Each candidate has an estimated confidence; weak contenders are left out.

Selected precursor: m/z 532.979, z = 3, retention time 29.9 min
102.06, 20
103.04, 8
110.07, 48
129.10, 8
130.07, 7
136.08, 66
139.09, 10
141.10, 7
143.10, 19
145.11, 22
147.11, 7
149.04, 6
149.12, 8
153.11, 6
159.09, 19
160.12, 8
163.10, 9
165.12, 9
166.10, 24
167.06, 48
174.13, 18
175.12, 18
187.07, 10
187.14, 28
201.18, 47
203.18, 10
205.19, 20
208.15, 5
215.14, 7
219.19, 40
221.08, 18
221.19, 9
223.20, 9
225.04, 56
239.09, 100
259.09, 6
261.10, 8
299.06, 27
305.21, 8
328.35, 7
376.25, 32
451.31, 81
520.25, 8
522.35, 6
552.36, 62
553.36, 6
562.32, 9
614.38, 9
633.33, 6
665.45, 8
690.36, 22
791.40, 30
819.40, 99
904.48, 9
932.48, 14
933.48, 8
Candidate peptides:
- RYEALGEIITK[iTRAQ8plex] [confident]
Molecular formula: C65[13C]7H121N18[15N]O21 | Calculated mass: 1595.9190 Da | Matched intensity: 35% | Bond coverage: 7 of 10 | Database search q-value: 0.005 | Neutral mass: 1595.915 Da
Ions assigned: 451.31: y1 | 552.36: y2 | 665.45: y3 | 520.25: b4 | 633.33: b5 | 690.36: b6 | 819.40: b7 | 932.48: b8 | 791.40: a7 | 904.48: a8 | 102.06: immonium E | 136.08: immonium Y

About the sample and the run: The protease used was trypsin. The experiment used Q Exactive as its mass spectrometer.